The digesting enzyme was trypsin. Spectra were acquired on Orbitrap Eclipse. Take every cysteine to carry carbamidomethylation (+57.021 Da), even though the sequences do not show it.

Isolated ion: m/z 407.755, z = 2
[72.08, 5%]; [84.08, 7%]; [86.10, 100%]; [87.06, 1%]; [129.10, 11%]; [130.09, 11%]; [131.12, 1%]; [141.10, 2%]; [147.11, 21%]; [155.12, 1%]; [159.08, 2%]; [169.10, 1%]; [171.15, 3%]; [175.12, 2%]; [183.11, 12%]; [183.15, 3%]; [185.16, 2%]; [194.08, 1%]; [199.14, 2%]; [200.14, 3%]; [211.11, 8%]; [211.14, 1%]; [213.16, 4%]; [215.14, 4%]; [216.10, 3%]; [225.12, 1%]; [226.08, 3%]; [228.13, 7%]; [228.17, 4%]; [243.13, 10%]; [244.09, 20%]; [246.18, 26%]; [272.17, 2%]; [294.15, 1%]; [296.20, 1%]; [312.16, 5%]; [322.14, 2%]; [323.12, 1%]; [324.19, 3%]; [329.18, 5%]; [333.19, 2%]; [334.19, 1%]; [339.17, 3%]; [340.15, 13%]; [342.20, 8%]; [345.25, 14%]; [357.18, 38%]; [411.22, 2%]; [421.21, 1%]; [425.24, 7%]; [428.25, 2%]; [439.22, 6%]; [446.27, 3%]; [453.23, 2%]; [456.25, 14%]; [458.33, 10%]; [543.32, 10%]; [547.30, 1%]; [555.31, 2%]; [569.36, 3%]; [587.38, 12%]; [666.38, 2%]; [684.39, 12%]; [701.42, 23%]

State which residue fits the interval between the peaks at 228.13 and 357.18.
Delta = 129.05; match: glutamate (E) (residue mass 129.04).

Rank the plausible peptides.
LNELVVK
Assignment confidence: secure, 99%
Next best: none found

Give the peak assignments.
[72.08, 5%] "immonium V"; [84.08, 7%] "immonium K-NH3"; [86.10, 100%] "immonium L/I"; [87.06, 1%] "immonium N"; [129.10, 11%] "y1-H2O+"; [130.09, 11%] "y1-NH3+"; [131.12, 1%] "?"; [141.10, 2%] "?"; [147.11, 21%] "y1+"; [155.12, 1%] "?"; [159.08, 2%] "?"; [169.10, 1%] "?"; [171.15, 3%] "int. VV-CO"; [175.12, 2%] "?"; [183.11, 12%] "?"; [183.15, 3%] "?"; [185.16, 2%] "int. LV-CO"; [194.08, 1%] "?"; [199.14, 2%] "int. VV"; [200.14, 3%] "a2+"; [211.11, 8%] "b2-NH3+"; [211.14, 1%] "?"; [213.16, 4%] "int. LV"; [215.14, 4%] "int. EL-CO"; [216.10, 3%] "int. NE-CO"; [225.12, 1%] "int. EL-H2O"; [226.08, 3%] "int. NE-H2O"; [228.13, 7%] "b2+"; [228.17, 4%] "y2-H2O+"; [243.13, 10%] "int. EL"; [244.09, 20%] "int. NE"; [246.18, 26%] "y2+"; [272.17, 2%] "?"; [294.15, 1%] "?"; [296.20, 1%] "?"; [312.16, 5%] "?"; [322.14, 2%] "?"; [323.12, 1%] "?"; [324.19, 3%] "int. ELV-H2O"; [329.18, 5%] "a3+"; [333.19, 2%] "?"; [334.19, 1%] "?"; [339.17, 3%] "b3-H2O+"; [340.15, 13%] "b3-NH3+"; [342.20, 8%] "int. ELV"; [345.25, 14%] "y3+"; [357.18, 38%] "b3+"; [411.22, 2%] "?"; [421.21, 1%] "?"; [425.24, 7%] "?"; [428.25, 2%] "?"; [439.22, 6%] "?"; [446.27, 3%] "?"; [453.23, 2%] "b4-NH3+"; [456.25, 14%] "int. NELV"; [458.33, 10%] "y4+"; [543.32, 10%] "?"; [547.30, 1%] "?"; [555.31, 2%] "?"; [569.36, 3%] "y5-H2O+"; [587.38, 12%] "y5+"; [666.38, 2%] "?"; [684.39, 12%] "y6-NH3+"; [701.42, 23%] "y6+"

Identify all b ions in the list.
b2 and b3.

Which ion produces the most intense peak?
You are looking at immonium L/I at m/z 86.10, which corresponds to the immonium ion of leucine or isoleucine.

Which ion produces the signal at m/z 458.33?
Ion y4+ is the peak at m/z 458.33: the last 4 residues (LVVK), charge 1+.

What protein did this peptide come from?
RNA recognition motif-containing protein (TGME49_290660, S8F3H0), residues 93 to 99.